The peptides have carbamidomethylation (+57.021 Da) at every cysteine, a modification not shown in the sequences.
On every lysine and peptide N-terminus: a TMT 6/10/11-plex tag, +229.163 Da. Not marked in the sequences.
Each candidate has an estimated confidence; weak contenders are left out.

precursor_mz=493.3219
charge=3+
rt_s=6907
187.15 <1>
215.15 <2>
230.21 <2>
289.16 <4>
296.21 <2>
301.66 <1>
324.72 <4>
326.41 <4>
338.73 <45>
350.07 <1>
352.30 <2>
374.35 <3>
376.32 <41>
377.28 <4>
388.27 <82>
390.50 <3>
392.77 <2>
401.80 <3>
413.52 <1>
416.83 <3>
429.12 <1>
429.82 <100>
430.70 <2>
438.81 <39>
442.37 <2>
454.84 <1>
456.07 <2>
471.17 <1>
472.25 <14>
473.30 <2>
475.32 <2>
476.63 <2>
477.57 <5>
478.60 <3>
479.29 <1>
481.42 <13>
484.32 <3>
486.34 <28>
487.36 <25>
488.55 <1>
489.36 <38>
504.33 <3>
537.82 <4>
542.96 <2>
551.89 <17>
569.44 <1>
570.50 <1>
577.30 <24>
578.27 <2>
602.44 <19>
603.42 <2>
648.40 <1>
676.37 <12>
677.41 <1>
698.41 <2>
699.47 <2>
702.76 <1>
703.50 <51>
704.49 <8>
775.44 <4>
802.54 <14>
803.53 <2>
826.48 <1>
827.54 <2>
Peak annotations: [(429.82, "b6-H2O²⁺"), (388.27, "b5²⁺"), (703.50, "y4"), (338.73, "b4²⁺"), (376.32, "y1"), (438.81, "b6²⁺"), (489.36, "y2"), (486.34, "b7-H2O²⁺"), (577.30, "b3"), (602.44, "y3"), (551.89, "b8²⁺"), (802.54, "y5"), (472.25, "y2-NH3"), (676.37, "b4"), (704.49, "y4 isotope"), (775.44, "b5"), (377.28, "y1 isotope"), (289.16, "b3²⁺"), (401.80, "y5²⁺"), (392.77, "y5-H2O²⁺"), (578.27, "b3 isotope"), (473.30, "y2-NH3 isotope"), (603.42, "y3 isotope"), (803.53, "y5 isotope"), (677.41, "b4 isotope")]
Sequences that fit:
* LD[Dehydrated]HVVTIIK (prob. 0.85)
Mods: dehydration on D2
Chemical formula: C64[13C]8H122N14[15N]2O16
Calculated mass: 1476.9434 Da
Bonds covered: 6 of 8
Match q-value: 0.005
Protein: Protein arginine N-methyltransferase 1 (PRMT1, Q99873)
Protein positions: 135-143
Observed mass: 1476.944 Da
Order taken from the database: L1-H3

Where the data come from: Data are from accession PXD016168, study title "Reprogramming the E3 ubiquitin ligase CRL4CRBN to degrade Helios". The sample is from Homo sapiens. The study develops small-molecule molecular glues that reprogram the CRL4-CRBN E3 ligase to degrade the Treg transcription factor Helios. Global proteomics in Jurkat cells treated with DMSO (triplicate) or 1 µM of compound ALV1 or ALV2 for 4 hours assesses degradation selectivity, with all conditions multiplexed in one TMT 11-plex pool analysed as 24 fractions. Sample details: run type: fraction series; strain: Jurkat; material: cells; health: T-cell acute lymphoblastic leukemia cell line; time: 4 hours; tmt channels: vehicle (DMSO) x3, ALV1 1 µM, ALV2 1 µM; fraction: 1. The sample was digested using trypsin. Spectra were acquired by CID fragmentation; the instrument was Orbitrap Fusion Lumos. Fragment tolerance: 0.5 m/z.